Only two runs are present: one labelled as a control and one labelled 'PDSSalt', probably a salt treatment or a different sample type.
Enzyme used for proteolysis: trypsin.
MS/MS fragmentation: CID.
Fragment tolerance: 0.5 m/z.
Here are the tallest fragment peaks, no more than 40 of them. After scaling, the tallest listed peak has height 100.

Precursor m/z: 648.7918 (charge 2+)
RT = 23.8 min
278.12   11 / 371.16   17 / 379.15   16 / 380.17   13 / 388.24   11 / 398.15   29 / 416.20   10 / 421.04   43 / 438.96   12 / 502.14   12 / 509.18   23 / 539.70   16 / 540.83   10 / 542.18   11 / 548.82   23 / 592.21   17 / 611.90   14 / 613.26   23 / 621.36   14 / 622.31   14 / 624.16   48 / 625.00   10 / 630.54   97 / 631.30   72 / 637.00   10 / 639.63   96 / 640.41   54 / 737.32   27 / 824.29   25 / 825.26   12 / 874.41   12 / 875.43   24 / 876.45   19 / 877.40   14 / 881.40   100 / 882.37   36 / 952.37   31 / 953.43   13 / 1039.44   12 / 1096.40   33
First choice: LSGSAGSIDDC[+57.0215]SK
Certainty: 0.99
Mods: carbamidomethylation on C11
Calculated mass: 1295.5663 Da
Precursor error: +2.1 ppm
Share of listed intensity explained: 52%
Bond coverage: 9 of 12
Measured neutral mass: 1295.569 Da
Residues whose order the peaks leave open: D10-K13
Peak assignments:
881.40: y(8)
639.63: parent-18^2
624.16: y(5)
882.37: y(8) M+1
1096.40: y(11)
952.37: y(9)
398.15: b(5)-18
737.32: y(6)
824.29: y(7)
509.18: y(4)
548.82: y(11)^2
592.21: y(12)^2
953.43: y(9) M+1
1039.44: y(10)
825.26: y(7) M+1
388.24: a(5)
542.18: b(7)-18
416.20: b(5)
625.00: y(5) M+1